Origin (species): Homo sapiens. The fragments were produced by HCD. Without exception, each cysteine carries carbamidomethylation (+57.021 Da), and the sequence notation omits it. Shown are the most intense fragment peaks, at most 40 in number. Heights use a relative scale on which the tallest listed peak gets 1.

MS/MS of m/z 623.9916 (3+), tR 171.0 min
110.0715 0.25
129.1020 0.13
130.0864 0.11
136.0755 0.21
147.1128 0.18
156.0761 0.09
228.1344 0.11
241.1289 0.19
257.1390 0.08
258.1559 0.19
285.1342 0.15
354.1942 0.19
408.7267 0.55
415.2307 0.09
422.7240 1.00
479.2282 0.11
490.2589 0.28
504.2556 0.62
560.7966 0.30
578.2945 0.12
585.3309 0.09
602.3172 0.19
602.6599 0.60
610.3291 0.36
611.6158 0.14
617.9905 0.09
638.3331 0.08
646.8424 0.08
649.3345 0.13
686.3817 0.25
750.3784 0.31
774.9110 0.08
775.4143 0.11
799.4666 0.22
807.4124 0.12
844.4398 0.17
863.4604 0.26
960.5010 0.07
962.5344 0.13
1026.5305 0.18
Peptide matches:
* TRPPSAPHYLTAVGM[+15.9949]GAK: 99%
Modified residues: oxidation on M15; Calculated monoisotopic mass: 1868.9567 Da
Peak assignments:
147.1128  y1+
479.2282  y5+
578.2945  y6+
649.3345  y7+
750.3784  y8+
863.4604  y9+
1026.5305  y10+
258.1559  b2+
610.3291  b6+
354.1942  b7++
844.4398  b8+
422.7240  b8++
504.2556  b9++
560.7966  b10++
646.8424  b12++
129.1020  y1-H2O+
130.0864  y1-NH3+
415.2307  y5-CH4SO+
585.3309  y7-CH4SO+
686.3817  y8-CH4SO+
799.4666  y9-CH4SO+
962.5344  y10-CH4SO+
241.1289  b2-NH3+
602.3172  b11-H2O++
638.3331  b12-NH3++
602.6599  precursor-CH4SO+++
617.9905  precursor-H2O+++
228.1344  internal AVG
110.0715  Imm-H
136.0755  Imm-Y